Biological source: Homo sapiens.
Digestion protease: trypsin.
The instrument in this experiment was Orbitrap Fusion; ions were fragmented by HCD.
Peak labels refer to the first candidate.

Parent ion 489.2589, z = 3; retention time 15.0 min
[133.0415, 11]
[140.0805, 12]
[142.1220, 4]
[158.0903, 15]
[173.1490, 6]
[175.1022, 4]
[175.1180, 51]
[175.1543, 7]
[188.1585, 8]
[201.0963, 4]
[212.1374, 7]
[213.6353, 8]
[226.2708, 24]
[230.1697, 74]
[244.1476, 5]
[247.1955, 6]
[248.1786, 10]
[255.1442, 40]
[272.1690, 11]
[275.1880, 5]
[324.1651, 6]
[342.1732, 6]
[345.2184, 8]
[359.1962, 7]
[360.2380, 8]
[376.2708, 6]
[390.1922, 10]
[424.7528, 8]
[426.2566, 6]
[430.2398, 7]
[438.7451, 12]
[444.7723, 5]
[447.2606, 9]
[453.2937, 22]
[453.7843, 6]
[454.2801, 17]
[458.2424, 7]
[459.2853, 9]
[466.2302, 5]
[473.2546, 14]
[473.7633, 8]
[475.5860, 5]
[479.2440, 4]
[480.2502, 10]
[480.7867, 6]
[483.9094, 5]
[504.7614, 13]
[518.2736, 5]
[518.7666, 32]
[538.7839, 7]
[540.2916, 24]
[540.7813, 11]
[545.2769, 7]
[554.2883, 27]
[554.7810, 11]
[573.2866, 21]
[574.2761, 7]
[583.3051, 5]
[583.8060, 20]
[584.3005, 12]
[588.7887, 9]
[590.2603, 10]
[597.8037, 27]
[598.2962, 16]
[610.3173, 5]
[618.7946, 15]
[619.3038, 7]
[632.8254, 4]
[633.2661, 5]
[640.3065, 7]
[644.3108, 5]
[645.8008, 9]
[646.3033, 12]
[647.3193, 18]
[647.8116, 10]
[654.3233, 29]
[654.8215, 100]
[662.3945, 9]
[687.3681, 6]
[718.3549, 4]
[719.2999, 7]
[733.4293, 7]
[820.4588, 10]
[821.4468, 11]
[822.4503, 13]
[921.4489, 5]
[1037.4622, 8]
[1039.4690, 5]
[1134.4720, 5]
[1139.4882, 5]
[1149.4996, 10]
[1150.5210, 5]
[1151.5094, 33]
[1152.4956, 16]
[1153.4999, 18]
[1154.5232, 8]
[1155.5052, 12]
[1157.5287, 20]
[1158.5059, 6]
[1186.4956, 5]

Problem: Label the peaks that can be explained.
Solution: 175.12 -> y1 +R; 272.17 -> y2 +P; 359.20 -> y3 +S; 430.24 -> y4 +A; 590.26 -> y5 +C(+57.02); 719.30 -> y6 +E; 538.78 -> y7^2 +K(+229.16); 390.19 -> b1 +(+229.16)-C(+57.02); 438.75 -> b3^2 +K(+229.16)E; 518.77 -> b4^2 +C(+57.02); 554.29 -> b5^2 +A; 597.80 -> b6^2 +S; 158.09 -> y1-NH3; 255.14 -> y2-NH3; 342.17 -> y3-NH3; 545.28 -> b5-H2O^2; 588.79 -> b6-H2O^2; 133.04 -> imm C(cam); 230.17 -> whole tag

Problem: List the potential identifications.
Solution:
1) (+229.16)-C(+57.02)K(+229.16)EC(+57.02)ASPR, probability 99%